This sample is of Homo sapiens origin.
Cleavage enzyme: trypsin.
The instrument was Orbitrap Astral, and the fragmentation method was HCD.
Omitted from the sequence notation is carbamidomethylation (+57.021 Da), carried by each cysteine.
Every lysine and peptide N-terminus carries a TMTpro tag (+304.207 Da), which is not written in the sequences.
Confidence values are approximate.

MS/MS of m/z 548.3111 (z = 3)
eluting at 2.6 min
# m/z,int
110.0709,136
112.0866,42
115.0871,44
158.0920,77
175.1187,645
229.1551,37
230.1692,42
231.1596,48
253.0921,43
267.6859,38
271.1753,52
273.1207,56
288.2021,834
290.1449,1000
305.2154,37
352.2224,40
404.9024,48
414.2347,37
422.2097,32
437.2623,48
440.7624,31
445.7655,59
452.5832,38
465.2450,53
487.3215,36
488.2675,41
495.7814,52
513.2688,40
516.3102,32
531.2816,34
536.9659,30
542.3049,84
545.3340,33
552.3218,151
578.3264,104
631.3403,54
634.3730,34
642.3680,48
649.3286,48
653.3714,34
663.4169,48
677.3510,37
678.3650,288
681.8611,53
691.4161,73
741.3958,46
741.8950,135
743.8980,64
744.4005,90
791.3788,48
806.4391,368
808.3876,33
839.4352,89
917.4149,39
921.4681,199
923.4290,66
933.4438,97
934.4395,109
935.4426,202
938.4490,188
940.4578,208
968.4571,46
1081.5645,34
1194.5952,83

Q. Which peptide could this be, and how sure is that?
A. RTLEGELHDLR
Match confidence: 0.99
Lower-ranked matches: nothing close

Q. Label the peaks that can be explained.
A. 175.1187 is y1 +R; 288.2021 is y2 +L; 653.3714 is y5 +LHD; 839.4352 is y7 +GE; 1081.5645 is y9 +LE; 231.1596 is b1++ +R; 495.7814 is b6++; 552.3218 is b7++ +L; 678.3650 is b9++ +HD; 158.0920 is y1-NH3; 271.1753 is y2-NH3; 545.3340 is b2-NH3; 542.3049 is parent-H2O+++; 110.0709 is imm(H); 112.0866 is imm(R-NH3); 305.2154 is whole tag

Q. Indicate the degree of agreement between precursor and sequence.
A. By calculation the m/z is 548.3114, which means an error of -0.5 ppm.

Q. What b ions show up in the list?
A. b1, b6, b7 and b9.

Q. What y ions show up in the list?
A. y1, y2, y5, y7 and y9.

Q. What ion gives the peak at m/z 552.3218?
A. Peak m/z 552.3218 -> b7++: the first 7 residues (RTLEGEL), charge 2+.